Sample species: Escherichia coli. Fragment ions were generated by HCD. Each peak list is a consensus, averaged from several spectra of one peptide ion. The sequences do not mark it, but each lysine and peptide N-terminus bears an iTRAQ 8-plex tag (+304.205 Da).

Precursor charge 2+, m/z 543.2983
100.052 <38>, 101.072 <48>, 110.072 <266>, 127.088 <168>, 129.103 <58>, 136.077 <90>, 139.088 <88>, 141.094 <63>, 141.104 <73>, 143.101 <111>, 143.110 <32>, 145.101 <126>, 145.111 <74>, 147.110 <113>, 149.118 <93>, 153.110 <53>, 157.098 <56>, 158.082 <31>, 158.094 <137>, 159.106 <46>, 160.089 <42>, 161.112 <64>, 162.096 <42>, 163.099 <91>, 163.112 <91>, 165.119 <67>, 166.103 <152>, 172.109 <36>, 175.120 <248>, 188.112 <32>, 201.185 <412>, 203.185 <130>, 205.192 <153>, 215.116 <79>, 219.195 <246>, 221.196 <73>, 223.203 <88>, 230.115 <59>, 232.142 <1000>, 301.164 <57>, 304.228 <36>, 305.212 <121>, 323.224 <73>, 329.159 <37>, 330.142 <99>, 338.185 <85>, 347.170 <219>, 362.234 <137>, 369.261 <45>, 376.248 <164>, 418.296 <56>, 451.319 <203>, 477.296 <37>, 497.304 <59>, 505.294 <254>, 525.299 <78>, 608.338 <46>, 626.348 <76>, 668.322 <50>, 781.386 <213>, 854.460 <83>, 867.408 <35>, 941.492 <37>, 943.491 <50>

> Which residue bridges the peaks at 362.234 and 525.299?
The interval measures 163.065 and matches tyrosine (Y), residue mass 163.063.

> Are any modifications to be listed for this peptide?
Yes, deamidation on N5.

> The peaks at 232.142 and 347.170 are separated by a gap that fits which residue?
The spacing comes out at 115.028. That corresponds to asparagine (N) with deamidation, residue mass 115.027.

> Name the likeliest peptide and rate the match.
GYTLN(deam)GR, high, 99%

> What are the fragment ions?
Imm-Y (136.077), y1-17 (158.094), y1 (175.120), y2-17 (215.116), y2 (232.142), cleaved tag (305.212), y3-18 (329.159), y3-17 (330.142), y3 (347.170), b1 (362.234), a2 (497.304), b2 (525.299), b3-18 (608.338), b3 (626.348), b5 (854.460)

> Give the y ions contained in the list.
y1, y2 and y3.

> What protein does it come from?
Protein GrpE (grpE, P09372), residues 177 to 183.